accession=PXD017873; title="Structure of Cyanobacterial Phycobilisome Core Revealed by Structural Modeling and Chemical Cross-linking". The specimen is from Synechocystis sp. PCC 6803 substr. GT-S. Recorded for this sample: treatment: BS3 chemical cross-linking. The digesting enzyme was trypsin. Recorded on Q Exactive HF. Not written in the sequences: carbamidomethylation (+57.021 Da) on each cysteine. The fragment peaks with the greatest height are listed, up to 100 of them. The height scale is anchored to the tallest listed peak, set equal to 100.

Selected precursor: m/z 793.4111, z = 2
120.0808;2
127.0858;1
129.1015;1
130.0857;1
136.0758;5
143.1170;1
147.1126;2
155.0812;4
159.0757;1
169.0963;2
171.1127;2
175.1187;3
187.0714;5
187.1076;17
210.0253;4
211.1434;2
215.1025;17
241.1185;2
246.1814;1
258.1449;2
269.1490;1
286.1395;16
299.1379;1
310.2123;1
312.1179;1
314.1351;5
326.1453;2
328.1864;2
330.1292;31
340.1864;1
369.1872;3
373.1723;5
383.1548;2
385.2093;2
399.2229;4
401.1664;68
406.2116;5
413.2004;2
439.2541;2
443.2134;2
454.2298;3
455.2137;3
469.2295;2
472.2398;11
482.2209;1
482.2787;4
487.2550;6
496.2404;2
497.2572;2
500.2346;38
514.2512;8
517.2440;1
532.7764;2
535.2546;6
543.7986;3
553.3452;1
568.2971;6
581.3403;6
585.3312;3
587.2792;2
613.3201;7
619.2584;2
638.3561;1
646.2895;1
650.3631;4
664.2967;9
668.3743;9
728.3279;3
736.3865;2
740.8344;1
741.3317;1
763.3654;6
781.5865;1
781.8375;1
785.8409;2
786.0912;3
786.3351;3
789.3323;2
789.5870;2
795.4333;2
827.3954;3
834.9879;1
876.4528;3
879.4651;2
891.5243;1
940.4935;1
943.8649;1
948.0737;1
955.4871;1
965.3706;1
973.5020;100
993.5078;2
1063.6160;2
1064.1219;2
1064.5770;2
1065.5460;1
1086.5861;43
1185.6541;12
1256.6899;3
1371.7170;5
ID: DVDAVLPLVEECVK - 99%
Modified residues: only the fixed ones; Calculated monoisotopic mass: 1584.8069 Da; Precursor error: +0.5 ppm; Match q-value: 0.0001; Species: Synechocystis sp.; Measured neutral mass: 1584.808 Da
Peak annotations:
| m/z | ion |
|---|---|
| 147.1126 | y1 |
| 246.1814 | y2 |
| 406.2116 | y3 |
| 535.2546 | y4 |
| 664.2967 | y5 |
| 763.3654 | y6 |
| 876.4528 | y7 |
| 973.5020 | y8 |
| 487.2550 | y8^2 |
| 1086.5861 | y9 |
| 543.7986 | y9^2 |
| 1185.6541 | y10 |
| 1256.6899 | y11 |
| 1371.7170 | y12 |
| 215.1025 | b2 |
| 330.1292 | b3 |
| 401.1664 | b4 |
| 500.2346 | b5 |
| 613.3201 | b6 |
| 129.1015 | y1-H2O |
| 130.0857 | y1-NH3 |
| 517.2440 | y4-H2O |
| 646.2895 | y5-H2O |
| 955.4871 | y8-H2O |
| 312.1179 | b3-H2O |
| 383.1548 | b4-H2O |
| 482.2209 | b5-H2O |
| 187.1076 | a2 |
| 373.1723 | a4 |
| 472.2398 | a5 |
| 143.1170 | internal AV-CO |
| 159.0757 | internal DA-CO |
| 171.1127 | internal AV |
| 187.0714 | internal DA |
| 211.1434 | internal LP |
| 286.1395 | internal VDA |
| 310.2123 | internal VLP |
| 385.2093 | internal VDAV |
| 399.2229 | internal DAVL |
| 439.2541 | internal PLVE |
| 568.2971 | internal PLVEE |
| 728.3279 | internal PLVEEC |